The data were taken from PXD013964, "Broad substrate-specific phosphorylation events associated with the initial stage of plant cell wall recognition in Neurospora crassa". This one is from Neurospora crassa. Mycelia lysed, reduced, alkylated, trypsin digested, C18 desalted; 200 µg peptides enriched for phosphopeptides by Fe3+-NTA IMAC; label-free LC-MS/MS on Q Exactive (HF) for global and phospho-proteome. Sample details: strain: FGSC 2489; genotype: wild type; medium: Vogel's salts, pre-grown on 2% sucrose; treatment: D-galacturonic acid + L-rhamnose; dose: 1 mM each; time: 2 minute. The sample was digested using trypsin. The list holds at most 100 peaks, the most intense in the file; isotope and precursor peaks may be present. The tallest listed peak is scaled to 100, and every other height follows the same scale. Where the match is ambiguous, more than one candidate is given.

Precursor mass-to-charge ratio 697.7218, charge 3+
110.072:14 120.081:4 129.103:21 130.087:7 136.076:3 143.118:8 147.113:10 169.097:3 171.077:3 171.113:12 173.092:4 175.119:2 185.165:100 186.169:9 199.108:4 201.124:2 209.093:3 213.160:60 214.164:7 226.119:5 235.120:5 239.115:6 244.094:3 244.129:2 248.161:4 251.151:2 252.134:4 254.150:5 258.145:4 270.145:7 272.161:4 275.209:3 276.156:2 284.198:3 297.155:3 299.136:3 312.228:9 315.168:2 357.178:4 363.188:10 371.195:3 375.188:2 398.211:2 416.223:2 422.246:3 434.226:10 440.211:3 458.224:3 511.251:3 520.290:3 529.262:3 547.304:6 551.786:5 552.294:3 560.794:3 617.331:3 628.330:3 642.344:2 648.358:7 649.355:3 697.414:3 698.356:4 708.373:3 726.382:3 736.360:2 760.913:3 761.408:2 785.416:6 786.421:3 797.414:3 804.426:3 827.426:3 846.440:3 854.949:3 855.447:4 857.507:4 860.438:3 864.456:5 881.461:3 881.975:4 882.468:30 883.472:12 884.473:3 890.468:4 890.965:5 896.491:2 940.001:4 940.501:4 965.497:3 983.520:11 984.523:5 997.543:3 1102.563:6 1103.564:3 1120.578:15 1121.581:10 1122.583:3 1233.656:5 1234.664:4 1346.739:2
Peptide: VIVATSSSLIHTPHTLASEK
Confidence: 99%
Mods: none; Formula: C92H155N25O30; Error: +3.1 ppm; Share of listed intensity explained: 80%; Backbone bonds with an ion: 17 of 19; Source protein: 5-methyltetrahydropteroyltriglutamate--homocysteine S-methyltransferase (met-8, Q1K5P6); Species: Neurospora crassa; Neutral mass: 2090.144 Da; Residues whose order the peaks leave open: V1-I2
Fragment assignments: 147.113 y(1), 276.156 y(2), 363.188 y(3), 434.226 y(4), 547.304 y(5), 648.358 y(6), 785.416 y(7), 882.468 y(8), 983.520 y(9), 1120.578 y(10), 560.794 y(10)++, 1233.656 y(11), 617.331 y(11)++, 1346.739 y(12), 760.913 y(14)++, 804.426 y(15)++, 854.949 y(16)++, 890.468 y(17)++, 940.001 y(18)++, 213.160 b(2), 312.228 b(3), 129.103 y(1)-H2O, 130.087 y(1)-NH3, 258.145 y(2)-H2O, 173.092 y(3)-H2O++, 864.456 y(8)-H2O, 965.497 y(9)-H2O, 1102.563 y(10)-H2O, 551.786 y(10)-H2O++, 846.440 y(16)-NH3++, 881.461 y(17)-H2O++, 185.165 a(2), 143.118 int VA-CO, 171.113 int VA, 199.108 int TP, 201.124 int SL, 235.120 int PH, 239.115 int HT, 251.151 int IH, 254.150 int VAT-H2O, 272.161 int VAT, 284.198 int IVA, 375.188 int SSSL, 520.290 int PHTLA, 110.072 immonium H, 186.169 a(2) 13C, 214.164 b(2) 13C, 761.408 y(14)++ 13C, 786.421 y(7) 13C, 855.447 y(16)++ 13C, 883.472 y(8) 13C, 884.473 y(8) 13C2, 890.965 y(17)++ 13C, 940.501 y(18)++ 13C, 984.523 y(9) 13C, 1103.564 y(10)-H2O 13C, 1121.581 y(10) 13C, 1122.583 y(10) 13C2, 1234.664 y(11) 13C